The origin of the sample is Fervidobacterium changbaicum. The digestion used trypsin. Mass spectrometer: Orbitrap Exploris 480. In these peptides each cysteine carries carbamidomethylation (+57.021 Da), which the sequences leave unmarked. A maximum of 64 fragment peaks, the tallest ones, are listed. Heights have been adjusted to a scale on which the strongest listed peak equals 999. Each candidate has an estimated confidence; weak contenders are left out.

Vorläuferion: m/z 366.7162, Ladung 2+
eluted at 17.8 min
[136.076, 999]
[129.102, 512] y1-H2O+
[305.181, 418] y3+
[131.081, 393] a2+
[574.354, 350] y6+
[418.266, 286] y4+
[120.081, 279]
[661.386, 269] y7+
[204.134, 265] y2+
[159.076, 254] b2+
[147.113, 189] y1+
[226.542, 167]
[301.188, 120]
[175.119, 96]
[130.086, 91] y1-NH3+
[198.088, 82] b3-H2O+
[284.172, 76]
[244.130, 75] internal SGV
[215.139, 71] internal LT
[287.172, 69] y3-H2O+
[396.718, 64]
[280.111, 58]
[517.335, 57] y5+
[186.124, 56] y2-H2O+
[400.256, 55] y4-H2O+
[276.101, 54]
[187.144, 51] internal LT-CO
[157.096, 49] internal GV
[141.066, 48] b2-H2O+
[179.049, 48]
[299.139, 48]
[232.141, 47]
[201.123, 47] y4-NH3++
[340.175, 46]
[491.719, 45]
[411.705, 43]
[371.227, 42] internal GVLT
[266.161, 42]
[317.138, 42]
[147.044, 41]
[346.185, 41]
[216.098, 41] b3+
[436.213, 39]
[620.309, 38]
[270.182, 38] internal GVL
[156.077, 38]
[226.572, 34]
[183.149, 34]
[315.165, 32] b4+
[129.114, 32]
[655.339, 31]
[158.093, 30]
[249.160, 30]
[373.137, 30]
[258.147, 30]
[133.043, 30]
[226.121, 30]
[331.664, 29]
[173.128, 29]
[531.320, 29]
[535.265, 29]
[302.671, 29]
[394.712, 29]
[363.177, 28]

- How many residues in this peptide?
  The peptide has 8 residues.

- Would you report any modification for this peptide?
  No, none.

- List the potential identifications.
  1. ASGVLTGK [0.99]

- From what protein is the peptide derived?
  Aldo/keto reductase (CBS1_02535, A0ABX5QQV1), residues 209 to 216.